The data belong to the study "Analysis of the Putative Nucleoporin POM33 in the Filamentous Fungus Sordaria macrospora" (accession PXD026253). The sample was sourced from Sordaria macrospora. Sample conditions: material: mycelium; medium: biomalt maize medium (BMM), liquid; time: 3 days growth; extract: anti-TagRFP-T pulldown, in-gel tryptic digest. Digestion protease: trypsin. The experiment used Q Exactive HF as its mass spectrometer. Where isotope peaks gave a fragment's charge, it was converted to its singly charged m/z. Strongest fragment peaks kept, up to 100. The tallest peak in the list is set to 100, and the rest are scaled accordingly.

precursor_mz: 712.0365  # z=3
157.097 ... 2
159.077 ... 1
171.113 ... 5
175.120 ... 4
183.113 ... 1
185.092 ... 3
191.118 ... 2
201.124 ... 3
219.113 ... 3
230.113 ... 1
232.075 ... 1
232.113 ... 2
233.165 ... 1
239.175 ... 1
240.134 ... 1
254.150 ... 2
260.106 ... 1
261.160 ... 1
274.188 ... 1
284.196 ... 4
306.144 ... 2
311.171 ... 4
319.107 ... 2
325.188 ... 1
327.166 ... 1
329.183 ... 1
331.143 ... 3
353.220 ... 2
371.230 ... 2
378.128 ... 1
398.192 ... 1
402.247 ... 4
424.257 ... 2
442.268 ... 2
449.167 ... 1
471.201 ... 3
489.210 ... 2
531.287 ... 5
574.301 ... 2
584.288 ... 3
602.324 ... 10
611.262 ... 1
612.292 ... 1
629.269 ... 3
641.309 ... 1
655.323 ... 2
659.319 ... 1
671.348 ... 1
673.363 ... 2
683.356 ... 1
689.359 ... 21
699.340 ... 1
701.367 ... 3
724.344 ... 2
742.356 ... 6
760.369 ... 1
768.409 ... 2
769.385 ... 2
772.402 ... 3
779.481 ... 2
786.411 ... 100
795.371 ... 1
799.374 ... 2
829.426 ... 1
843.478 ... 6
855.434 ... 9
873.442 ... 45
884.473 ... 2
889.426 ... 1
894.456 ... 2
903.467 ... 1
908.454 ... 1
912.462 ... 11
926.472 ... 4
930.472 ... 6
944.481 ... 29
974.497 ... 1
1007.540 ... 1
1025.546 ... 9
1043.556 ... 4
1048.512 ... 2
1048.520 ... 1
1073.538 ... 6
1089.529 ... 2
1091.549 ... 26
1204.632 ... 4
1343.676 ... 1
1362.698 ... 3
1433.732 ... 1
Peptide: GLLSAC(+57.02)VAGTIFASPSAEQVR
ID confidence: 0.99
Mods: carbamidomethylation on C6
Formula: C92H152N26O30S
Calculated mass: 2133.0888 Da
Cleavages seen: 18 of 20
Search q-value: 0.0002
Protein: Dihydroxyacetone kinase (SMACR_02626, A0A8S9A4M4)
Location: 80-100
Taxon: Sordaria macrospora
Precursor neutral mass: 2133.088 Da
Fragment assignments:
m/z 786.41: y7
m/z 873.44: y8
m/z 944.48: y9
m/z 1091.55: y10
m/z 689.36: y6
m/z 912.46: b10-H2O
m/z 602.32: y5
m/z 855.43: y8-H2O
m/z 1025.55: b11-H2O
m/z 930.47: b10
m/z 1073.54: y10-H2O
m/z 171.11: b2
m/z 531.29: y4
m/z 402.25: y3
m/z 175.12: y1
m/z 284.20: b3
m/z 926.47: y9-H2O
m/z 1204.63: y11
m/z 1043.56: b11
m/z 584.29: b6-H2O
m/z 701.37: b7
m/z 185.09: int(SP)
m/z 1362.70: y13
m/z 219.11: int(FA)
m/z 772.40: b8
m/z 331.14: int(AC(+57.02)V)
m/z 201.12: int(LS)
m/z 424.26: b5-H2O
m/z 371.23: b4
m/z 191.12: int(FA-CO)
m/z 769.39: y7-NH3
m/z 157.10: int(SP-CO)
m/z 306.14: int(FAS)
m/z 319.11: int(SAC(+57.02))
m/z 232.11: int(C(+57.02)V-CO)
m/z 442.27: b5
m/z 353.22: b4-H2O
m/z 1433.73: y14
m/z 829.43: b9
m/z 671.35: y6-H2O
m/z 159.08: int(SA)
m/z 329.18: int(VAGT)
m/z 261.16: int(IF)
m/z 683.36: b7-H2O
m/z 233.17: int(IF-CO)
m/z 274.19: y2
m/z 260.11: int(C(+57.02)V)
m/z 232.08: int(AC(+57.02))
m/z 183.11: int(LS-H2O)
m/z 230.11: int(AGT)